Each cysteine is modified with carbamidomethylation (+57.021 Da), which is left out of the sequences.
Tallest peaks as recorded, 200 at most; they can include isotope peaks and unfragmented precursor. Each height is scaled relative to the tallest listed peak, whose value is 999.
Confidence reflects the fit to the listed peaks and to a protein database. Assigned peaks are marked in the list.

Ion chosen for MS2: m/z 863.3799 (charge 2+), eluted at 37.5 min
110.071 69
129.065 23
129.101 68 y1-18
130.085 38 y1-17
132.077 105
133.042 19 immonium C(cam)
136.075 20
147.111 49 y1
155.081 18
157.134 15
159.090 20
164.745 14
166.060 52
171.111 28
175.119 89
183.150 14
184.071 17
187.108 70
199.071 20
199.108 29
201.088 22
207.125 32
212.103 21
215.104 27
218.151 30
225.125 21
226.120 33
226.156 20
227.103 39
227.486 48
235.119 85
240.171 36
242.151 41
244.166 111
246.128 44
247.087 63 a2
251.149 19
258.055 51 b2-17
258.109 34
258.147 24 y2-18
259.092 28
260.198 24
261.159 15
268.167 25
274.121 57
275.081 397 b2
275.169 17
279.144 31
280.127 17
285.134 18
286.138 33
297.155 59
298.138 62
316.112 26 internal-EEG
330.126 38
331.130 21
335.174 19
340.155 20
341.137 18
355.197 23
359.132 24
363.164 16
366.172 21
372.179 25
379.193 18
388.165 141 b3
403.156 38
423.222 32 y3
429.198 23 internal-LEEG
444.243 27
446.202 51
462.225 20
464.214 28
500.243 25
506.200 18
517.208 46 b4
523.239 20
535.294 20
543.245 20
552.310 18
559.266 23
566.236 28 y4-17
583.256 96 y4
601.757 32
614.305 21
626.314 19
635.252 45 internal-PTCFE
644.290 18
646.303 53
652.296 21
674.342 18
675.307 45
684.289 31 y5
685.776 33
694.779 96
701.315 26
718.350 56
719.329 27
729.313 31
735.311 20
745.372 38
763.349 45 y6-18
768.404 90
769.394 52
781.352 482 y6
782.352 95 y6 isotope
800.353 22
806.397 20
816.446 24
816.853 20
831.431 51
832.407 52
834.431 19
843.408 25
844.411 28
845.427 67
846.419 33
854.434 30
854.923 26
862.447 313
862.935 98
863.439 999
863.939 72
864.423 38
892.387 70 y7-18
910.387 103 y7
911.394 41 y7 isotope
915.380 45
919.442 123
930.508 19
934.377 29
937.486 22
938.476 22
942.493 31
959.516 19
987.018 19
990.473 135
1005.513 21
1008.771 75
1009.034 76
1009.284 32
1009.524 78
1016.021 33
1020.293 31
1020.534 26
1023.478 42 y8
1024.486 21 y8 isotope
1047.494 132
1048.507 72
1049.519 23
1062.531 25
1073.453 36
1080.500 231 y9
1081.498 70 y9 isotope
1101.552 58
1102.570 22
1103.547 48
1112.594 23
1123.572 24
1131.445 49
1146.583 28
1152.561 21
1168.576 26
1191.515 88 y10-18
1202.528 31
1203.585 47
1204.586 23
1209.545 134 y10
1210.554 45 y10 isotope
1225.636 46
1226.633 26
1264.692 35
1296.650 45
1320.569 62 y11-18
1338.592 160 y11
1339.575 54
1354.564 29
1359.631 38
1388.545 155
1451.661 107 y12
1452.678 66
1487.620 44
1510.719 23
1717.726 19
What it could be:
1. NCLEEGLEPTCFEK (very strong)
Precursor error: +3.9 ppm | Intensity explained: 30% | Bonds covered: 11 of 13 | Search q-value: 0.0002 | From protein: Flavin-containing monooxygenase 3 (FMO3, Q8HYJ9) | Residues: 20-33 | Protein's organism: Bos taurus
Probably co-isolated: GAESEDARQEEADVLASSVSDAEPK/3 at m/z 864.06, with 129.065 b2, 244.166 y2, 258.109 b3, 444.243 y4, 646.303 y6, 745.372 y7, 832.407 y8, 990.473 y10, 1103.547 y11, 1388.545 b13, 1487.620 b14

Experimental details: The sample material stems from Bos taurus. Protease for the digest: trypsin. Instrument = Q Exactive HF; fragmentation = HCD.